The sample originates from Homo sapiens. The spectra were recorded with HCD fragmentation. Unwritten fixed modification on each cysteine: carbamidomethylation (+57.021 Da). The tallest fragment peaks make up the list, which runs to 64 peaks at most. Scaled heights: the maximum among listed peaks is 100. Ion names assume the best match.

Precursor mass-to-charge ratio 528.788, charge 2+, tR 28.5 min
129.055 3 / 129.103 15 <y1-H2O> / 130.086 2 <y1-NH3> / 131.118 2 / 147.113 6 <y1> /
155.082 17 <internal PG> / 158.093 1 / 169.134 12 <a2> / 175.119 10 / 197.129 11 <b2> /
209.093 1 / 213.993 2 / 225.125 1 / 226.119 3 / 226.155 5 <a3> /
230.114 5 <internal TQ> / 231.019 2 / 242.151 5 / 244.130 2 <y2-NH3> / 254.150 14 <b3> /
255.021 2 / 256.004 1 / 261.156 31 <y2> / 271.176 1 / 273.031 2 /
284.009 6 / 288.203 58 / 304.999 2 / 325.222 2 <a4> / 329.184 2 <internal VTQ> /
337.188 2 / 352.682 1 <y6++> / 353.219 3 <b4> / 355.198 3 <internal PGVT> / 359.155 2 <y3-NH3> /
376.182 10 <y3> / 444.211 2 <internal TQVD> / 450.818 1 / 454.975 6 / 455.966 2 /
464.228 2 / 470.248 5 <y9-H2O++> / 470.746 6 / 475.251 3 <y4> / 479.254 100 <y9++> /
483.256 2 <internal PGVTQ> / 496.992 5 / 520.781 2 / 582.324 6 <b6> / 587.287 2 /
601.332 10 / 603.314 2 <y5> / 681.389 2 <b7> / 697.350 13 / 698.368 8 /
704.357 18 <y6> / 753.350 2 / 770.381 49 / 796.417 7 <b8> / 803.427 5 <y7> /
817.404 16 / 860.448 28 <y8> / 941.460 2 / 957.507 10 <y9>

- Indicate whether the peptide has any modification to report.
  No modification to report.

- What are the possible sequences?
  1) VPGVTQVDNK: confident, 99%

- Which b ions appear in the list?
  b2, b3, b4, b6, b7 and b8.

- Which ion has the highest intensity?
  m/z 479.254 represents y9++, namely the last 9 residues (PGVTQVDNK), charge 2+.